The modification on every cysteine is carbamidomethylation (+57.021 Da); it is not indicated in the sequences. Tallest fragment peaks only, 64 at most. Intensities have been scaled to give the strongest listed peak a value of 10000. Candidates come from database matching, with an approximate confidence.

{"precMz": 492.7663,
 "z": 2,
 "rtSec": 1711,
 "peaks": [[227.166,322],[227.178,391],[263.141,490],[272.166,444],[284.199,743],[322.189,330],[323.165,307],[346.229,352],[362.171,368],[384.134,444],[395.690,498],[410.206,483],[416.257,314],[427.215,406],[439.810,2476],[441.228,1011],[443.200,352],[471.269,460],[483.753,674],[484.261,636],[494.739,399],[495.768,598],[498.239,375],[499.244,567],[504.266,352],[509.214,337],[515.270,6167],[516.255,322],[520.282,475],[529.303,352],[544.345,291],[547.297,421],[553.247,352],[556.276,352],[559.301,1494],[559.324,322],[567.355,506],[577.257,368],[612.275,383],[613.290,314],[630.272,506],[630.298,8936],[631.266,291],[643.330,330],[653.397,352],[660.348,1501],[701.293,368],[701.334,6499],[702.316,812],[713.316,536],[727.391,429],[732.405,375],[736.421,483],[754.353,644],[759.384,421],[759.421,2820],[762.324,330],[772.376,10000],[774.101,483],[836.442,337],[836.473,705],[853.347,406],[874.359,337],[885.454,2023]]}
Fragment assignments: 515.27 y4, 630.30 y5 +N(deam), 701.33 y6 +A, 772.38 y7 +A, 885.45 y8 +L, 284.20 b3 +VLA, 441.23 y3-NH3, 498.24 y4-NH3, 483.75 precursor-H2O^2
Possible sequences:
1. VLAAN(deam)GPWR: 0.99
Formula: C45H69N13O12
Theoretical neutral mass: 983.5189 Da
Backbone bonds with an ion: 5 of 8

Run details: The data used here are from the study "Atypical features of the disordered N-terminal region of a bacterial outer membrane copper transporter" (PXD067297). Origin (species): Caulobacter vibrioides NA1000. Experimental condition: strain: NA1000; medium: PYE. Protein digestion was performed with trypsin. Tandem mass spectra were obtained on timsTOF Pro.